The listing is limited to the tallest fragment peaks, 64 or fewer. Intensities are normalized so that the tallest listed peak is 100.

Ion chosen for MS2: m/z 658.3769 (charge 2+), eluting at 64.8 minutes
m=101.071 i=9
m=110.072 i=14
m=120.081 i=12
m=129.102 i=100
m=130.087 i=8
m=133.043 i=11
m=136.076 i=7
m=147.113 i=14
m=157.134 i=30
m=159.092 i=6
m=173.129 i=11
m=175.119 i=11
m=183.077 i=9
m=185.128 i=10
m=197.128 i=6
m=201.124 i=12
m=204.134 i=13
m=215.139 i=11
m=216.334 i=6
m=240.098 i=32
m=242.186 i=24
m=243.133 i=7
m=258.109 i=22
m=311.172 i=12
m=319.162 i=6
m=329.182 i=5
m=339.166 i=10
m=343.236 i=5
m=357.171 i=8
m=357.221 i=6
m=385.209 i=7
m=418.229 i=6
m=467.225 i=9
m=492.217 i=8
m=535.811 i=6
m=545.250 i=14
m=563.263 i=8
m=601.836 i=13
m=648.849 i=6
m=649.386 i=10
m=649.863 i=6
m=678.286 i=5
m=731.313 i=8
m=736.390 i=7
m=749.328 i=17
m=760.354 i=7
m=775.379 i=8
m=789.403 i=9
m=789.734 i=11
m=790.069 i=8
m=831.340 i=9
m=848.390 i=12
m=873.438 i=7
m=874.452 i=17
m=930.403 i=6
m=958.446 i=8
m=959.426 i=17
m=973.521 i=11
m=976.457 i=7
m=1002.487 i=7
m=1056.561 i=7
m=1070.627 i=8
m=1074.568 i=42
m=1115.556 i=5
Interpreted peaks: y(1) 147.113; y(2) 204.134; y(3) 319.162; y(4) 418.229; y(7) 775.379; y(8) 874.452; y(9) 973.521; y(10) 1074.568; y(11)++ 601.836; b(2) 242.186; b(3) 343.236; y(1)-H2O 129.102; y(1)-NH3 130.087; y(10)-H2O 1056.561; precursor-NH3++ 649.863
Potential peptides:
1) IKTVVEEVVDGK: confident
Mods: none
Theoretical neutral mass: 1314.7395 Da
Intensity explained: 36%
Bond coverage: 9 of 11
Species: Mus musculus
Residues the ladder does not order: E6-V8

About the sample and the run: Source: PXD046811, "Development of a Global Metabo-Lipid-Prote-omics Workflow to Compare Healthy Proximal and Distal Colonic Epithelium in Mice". Sample: Mus musculus. Recorded for this sample: genotype: wild type; health: healthy. The digest was prepared with trypsin. Recorded with HCD fragmentation (instrument: Q Exactive HF-X).